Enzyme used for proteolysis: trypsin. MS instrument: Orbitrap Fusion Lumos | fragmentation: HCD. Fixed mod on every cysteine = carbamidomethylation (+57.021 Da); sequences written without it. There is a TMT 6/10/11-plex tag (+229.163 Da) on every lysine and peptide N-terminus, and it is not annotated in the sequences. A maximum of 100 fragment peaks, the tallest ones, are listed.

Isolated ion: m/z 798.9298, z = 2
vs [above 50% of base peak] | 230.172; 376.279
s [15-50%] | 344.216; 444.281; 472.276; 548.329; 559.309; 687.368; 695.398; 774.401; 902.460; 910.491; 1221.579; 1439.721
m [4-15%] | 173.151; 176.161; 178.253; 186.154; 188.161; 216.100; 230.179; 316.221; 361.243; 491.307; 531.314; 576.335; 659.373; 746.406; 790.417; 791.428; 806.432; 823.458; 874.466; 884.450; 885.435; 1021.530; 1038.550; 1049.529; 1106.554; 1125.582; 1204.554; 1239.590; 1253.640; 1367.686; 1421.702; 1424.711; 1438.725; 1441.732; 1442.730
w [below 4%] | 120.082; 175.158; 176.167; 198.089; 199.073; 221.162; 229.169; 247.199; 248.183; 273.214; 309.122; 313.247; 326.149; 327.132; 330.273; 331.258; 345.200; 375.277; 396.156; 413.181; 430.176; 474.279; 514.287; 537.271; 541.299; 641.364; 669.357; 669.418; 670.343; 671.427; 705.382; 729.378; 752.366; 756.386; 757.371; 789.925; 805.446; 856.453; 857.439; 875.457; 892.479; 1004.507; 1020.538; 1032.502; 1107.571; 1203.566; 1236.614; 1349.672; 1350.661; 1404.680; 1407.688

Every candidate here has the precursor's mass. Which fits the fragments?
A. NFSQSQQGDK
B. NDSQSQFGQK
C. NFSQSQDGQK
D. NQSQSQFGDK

Chosen: D (NQSQSQFGDK).

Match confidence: 99%
Fragment annotation: y(1) 376.279 | y(2) 491.307 | y(3) 548.329 | y(4) 695.398 | y(5) 823.458 | y(6) 910.491 | y(7) 1038.550 | y(8) 1125.582 | y(9) 1253.640 | b(1) 344.216 | b(2) 472.276 | b(3) 559.309 | b(4) 687.368 | b(5) 774.401 | b(6) 902.460 | b(7) 1049.529 | b(8) 1106.554 | b(9) 1221.579 | y(2)-NH3 474.279 | y(5)-H2O 805.446 | y(5)-NH3 806.432 | y(6)-H2O 892.479 | y(7)-H2O 1020.538 | y(7)-NH3 1021.530 | y(8)-H2O 1107.571 | y(9)-NH3 1236.614 | b(3)-H2O 541.299 | b(4)-H2O 669.357 | b(4)-NH3 670.343 | b(5)-H2O 756.386 | b(5)-NH3 757.371 | b(6)-H2O 884.450 | b(6)-NH3 885.435 | b(7)-NH3 1032.502 | b(9)-H2O 1203.566 | b(9)-NH3 1204.554 | a(1) 316.221 | a(2) 444.281 | a(3) 531.314 | a(4) 659.373 | a(5) 746.406 | a(6) 874.466 | prec-H2O^2 789.925 | prec-NH3^2 790.417 | QS-H2O internal 198.089 | QS internal 216.100 | immonium F 120.082 | whole tag 230.172